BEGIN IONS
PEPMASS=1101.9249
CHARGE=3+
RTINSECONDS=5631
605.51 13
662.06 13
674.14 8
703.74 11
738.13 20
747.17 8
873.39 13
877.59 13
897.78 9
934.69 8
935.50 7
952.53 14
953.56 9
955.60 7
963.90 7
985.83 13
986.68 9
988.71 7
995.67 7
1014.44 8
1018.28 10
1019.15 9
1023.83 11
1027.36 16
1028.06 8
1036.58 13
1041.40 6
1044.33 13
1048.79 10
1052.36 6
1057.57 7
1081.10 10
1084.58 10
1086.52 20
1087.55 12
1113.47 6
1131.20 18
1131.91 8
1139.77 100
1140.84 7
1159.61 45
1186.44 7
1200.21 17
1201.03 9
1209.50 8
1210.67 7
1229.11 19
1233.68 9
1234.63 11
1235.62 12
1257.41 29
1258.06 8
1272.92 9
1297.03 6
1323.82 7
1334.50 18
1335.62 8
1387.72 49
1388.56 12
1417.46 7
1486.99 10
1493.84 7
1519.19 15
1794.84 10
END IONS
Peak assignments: 1086.52: y6 | 1233.68: y7 +F | 1334.50: y8 +T | 897.78: y12²⁺ | 1209.50: b8 | 605.51: b8²⁺ | 662.06: b9²⁺ +L | 985.83: b15²⁺ | 1493.84: b11-NH3 | 747.17: b11-H2O²⁺ | 1087.55: y6+i | 1210.67: b8+i | 1335.62: y8+i
Candidate peptides:
1. (tmtpro)-AQLHLDQVLTSPFNTTFPLDYM(ox)K(tmtpro) | fairly high
Formula: C139[13C]14H237N31[15N]4O43S | Intensity explained: 17% | Backbone bonds with an ion: 6 of 22 | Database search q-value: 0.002 | Precursor neutral mass: 3302.753 Da | Order not fixed by the main ion series: A1-V8, T10-S11, P12-T15, P18-K23

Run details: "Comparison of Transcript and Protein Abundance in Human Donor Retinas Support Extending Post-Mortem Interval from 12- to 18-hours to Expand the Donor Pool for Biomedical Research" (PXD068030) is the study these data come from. The sample under study is from Homo sapiens. Digestion of the proteins employed trypsin. Data were collected with CID fragmentation on Orbitrap Eclipse. The fragment scans are low resolution (about ±0.5 m/z).